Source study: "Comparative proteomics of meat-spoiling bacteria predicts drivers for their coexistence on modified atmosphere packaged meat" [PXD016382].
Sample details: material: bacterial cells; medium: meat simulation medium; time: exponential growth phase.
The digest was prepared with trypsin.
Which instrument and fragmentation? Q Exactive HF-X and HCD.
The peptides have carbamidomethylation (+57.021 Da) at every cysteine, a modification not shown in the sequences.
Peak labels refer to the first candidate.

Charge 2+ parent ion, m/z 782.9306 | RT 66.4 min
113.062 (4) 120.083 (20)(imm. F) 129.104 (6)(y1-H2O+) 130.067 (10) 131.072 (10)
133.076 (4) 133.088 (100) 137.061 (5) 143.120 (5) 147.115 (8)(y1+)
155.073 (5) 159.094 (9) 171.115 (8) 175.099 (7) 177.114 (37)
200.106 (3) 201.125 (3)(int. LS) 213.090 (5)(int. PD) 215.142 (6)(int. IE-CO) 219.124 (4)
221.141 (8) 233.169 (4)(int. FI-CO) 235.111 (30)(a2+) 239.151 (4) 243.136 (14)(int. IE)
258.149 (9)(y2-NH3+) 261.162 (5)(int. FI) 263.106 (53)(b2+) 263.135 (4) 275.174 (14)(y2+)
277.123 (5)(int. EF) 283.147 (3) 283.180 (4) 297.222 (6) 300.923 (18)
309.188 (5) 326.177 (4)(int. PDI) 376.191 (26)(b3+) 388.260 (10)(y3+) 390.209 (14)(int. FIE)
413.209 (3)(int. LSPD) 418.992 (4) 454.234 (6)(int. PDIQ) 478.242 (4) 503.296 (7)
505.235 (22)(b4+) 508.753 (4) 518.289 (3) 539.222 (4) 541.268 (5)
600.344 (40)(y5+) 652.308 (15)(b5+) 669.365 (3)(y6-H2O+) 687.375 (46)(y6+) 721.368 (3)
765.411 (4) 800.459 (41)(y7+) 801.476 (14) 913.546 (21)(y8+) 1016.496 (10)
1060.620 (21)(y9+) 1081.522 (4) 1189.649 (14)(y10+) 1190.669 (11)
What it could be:
1) DFIEFILSPDIQK 99%
Modifications: none | Precursor mass error: +18.0 ppm | Intensity explained: 58% | Cleavages seen: 10 of 12 | Residues whose order the peaks leave open: D1-F2, P9-D10